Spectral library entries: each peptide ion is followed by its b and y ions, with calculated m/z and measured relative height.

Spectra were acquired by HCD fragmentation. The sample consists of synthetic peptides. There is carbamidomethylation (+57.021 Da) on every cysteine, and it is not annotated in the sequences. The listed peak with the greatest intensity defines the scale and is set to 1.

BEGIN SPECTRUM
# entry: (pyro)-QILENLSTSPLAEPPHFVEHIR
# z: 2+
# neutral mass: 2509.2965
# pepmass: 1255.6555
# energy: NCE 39
m/z 175.12 (I=0.17) [y1]
m/z 225.12 (I=0.02) [b2]
m/z 288.20 (I=0.06) [y2]
m/z 338.21 (I=0.51) [b3]
m/z 425.26 (I=0.29) [y3]
m/z 467.25 (I=0.31) [b4]
m/z 554.30 (I=0.12) [y4]
m/z 581.29 (I=0.19) [b5]
m/z 653.37 (I=0.11) [y5]
m/z 694.38 (I=0.45) [b6]
m/z 781.41 (I=0.05) [b7]
m/z 800.44 (I=0.14) [y6]
m/z 937.50 (I=0.06) [y7]
m/z 1034.55 (I=0.14) [y8]
m/z 1131.61 (I=1.00) [y9]
m/z 1260.65 (I=0.07) [y10]
m/z 1331.69 (I=0.08) [y11]
m/z 1444.77 (I=0.03) [y12]
m/z 1541.82 (I=0.17) [y13]
m/z 1628.85 (I=0.08) [y14]
m/z 1729.90 (I=0.03) [y15]
m/z 1816.93 (I=0.04) [y16]
END SPECTRUM

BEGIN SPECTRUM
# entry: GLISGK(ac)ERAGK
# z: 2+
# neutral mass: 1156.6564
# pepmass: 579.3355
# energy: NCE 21
m/z 147.11 (I=0.07) [y1]
m/z 171.11 (I=0.12) [b2]
m/z 204.13 (I=0.08) [y2]
m/z 275.17 (I=0.03) [y3]
m/z 284.20 (I=0.29) [b3]
m/z 371.23 (I=0.18) [b4]
m/z 431.27 (I=0.13) [y4]
m/z 437.74 (I=0.59) [y8 2+]
m/z 494.28 (I=1.00) [y9 2+]
m/z 550.82 (I=0.10) [y10 2+]
m/z 560.32 (I=0.13) [y5]
m/z 598.36 (I=0.03) [b6]
m/z 727.40 (I=0.07) [b7]
m/z 730.42 (I=0.10) [y6]
m/z 787.44 (I=0.36) [y7]
m/z 874.47 (I=0.99) [y8]
m/z 883.50 (I=0.07) [b8]
m/z 954.54 (I=0.08) [b9]
m/z 987.56 (I=0.17) [y9]
m/z 1011.56 (I=0.08) [b10]
END SPECTRUM

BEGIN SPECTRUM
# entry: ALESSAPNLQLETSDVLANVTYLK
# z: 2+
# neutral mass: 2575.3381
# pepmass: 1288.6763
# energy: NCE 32
m/z 185.13 (I=0.28) [b2]
m/z 260.20 (I=0.19) [y2]
m/z 314.17 (I=0.23) [b3]
m/z 401.20 (I=0.10) [b4]
m/z 423.26 (I=0.32) [y3]
m/z 488.24 (I=0.10) [b5]
m/z 524.31 (I=0.50) [y4]
m/z 559.27 (I=0.22) [b6]
m/z 623.38 (I=0.16) [y5]
m/z 737.42 (I=0.47) [y6]
m/z 808.46 (I=0.68) [y7]
m/z 883.45 (I=0.16) [b9]
m/z 921.54 (I=0.58) [y8]
m/z 1009.54 (I=0.88) [y18 2+]
m/z 1011.51 (I=0.07) [b10]
m/z 1020.61 (I=0.31) [y9]
m/z 1045.06 (I=0.09) [y19 2+]
m/z 1135.64 (I=0.27) [y10]
m/z 1222.67 (I=0.56) [y11]
m/z 1323.72 (I=0.85) [y12]
m/z 1354.68 (I=0.06) [b13]
m/z 1452.76 (I=1.00) [y13]
m/z 1565.84 (I=1.00) [y14]
m/z 1693.90 (I=0.58) [y15]
m/z 1806.98 (I=0.22) [y16]
m/z 1921.03 (I=0.09) [y17]
END SPECTRUM

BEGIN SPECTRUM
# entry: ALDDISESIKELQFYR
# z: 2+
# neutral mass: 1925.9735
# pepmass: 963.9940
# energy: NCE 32
m/z 175.12 (I=0.20) [y1]
m/z 185.13 (I=0.42) [b2]
m/z 300.16 (I=0.24) [b3]
m/z 338.18 (I=0.08) [y2]
m/z 415.18 (I=1.00) [b4]
m/z 485.25 (I=0.24) [y3]
m/z 528.27 (I=0.14) [b5]
m/z 592.33 (I=0.06) [y9 2+]
m/z 613.31 (I=0.22) [y4]
m/z 615.30 (I=0.08) [b6]
m/z 656.85 (I=0.04) [y10 2+]
m/z 700.36 (I=0.28) [y11 2+]
m/z 726.39 (I=0.36) [y5]
m/z 744.34 (I=0.02) [b7]
m/z 756.91 (I=0.22) [y12 2+]
m/z 814.42 (I=0.24) [y13 2+]
m/z 831.37 (I=0.04) [b8]
m/z 855.44 (I=0.48) [y6]
m/z 871.93 (I=0.24) [y14 2+]
m/z 928.48 (I=0.06) [y15 2+]
m/z 983.53 (I=0.72) [y7]
m/z 1096.61 (I=0.26) [y8]
m/z 1183.65 (I=0.66) [y9]
m/z 1201.59 (I=0.06) [b11]
m/z 1312.69 (I=0.34) [y10]
m/z 1314.68 (I=0.08) [b12]
m/z 1399.72 (I=0.98) [y11]
m/z 1512.81 (I=0.10) [y12]
m/z 1627.83 (I=0.08) [y13]
m/z 1742.86 (I=0.08) [y14]
END SPECTRUM